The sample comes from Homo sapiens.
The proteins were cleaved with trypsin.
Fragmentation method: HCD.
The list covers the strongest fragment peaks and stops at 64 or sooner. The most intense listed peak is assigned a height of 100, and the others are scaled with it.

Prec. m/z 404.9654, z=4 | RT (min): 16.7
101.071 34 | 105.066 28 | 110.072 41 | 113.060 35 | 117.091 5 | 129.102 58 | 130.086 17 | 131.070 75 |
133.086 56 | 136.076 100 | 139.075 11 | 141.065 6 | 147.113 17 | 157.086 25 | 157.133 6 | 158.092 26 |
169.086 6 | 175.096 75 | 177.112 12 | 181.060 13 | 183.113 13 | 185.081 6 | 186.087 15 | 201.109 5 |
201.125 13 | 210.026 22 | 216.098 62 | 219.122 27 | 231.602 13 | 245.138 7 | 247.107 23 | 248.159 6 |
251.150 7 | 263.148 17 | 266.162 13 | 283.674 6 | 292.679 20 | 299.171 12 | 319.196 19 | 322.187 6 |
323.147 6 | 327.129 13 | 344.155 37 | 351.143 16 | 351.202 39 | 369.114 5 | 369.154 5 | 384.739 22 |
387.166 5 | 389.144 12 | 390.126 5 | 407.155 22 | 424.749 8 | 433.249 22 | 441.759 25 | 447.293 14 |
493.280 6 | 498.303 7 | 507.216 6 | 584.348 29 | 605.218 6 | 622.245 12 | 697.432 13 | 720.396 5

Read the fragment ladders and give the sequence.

The precursor m/z of 404.9654 at charge 4+ translates to a neutral mass of 1615.832 Da.

Here is the y series, read from the C-terminus and starting from water plus a proton (19.018):
y1 147.113: +128.095 = K
y2 248.159: +101.046 = T
y3 319.196: +71.037 = A
y4 447.293: +128.097 = K
y5 584.348: +137.055 = H
y6 697.432: +113.084 = L/I
Beyond the last y ion, up to the whole peptide (MH+): 919.41 = a gap, not read here

b series, read from the N-terminus, beginning at a proton (1.007):
b2 216.098: +215.091 = a gap that could be N + T, or Q + S
b3 344.155: +128.057 = Q
b4 507.216: +163.061 = Y
b5 622.245: +115.029 = D

Given the precursor mass, the b ion at 622.245 and the y ion at 697.432 break bonds that are 298.17 apart: a gap, not read here

Partial sequence: {215.091}QYD{298.17}LHKATK. L stands for leucine or isoleucine, which have the same mass.

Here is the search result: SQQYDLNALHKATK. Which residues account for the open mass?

Gap 215.091 -> SQ (215.091)
Gap 298.17 -> LNA (298.164)
Its calculated mass is 1615.832 Da, and the precursor gives 1615.832.

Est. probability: 99%
Ions assigned: Q immonium (101.071), H immonium (110.072), y1-H2O (129.102), y1-NH3 (130.086), Y immonium (136.076), y1 (147.113), b2 (216.098), y2 (248.159), y5-H2O++ (283.674), y5++ (292.679), int. LNA (299.171), y3 (319.196), int. ALH (322.187), b3-NH3 (327.129), b3 (344.155), y7++ (384.739), int. QYD (407.155), y8-NH3++ (433.249), y8++ (441.759), y4 (447.293), y9++ (498.303), b4 (507.216), y5 (584.348), b5-NH3 (605.218), b5 (622.245), y6 (697.432)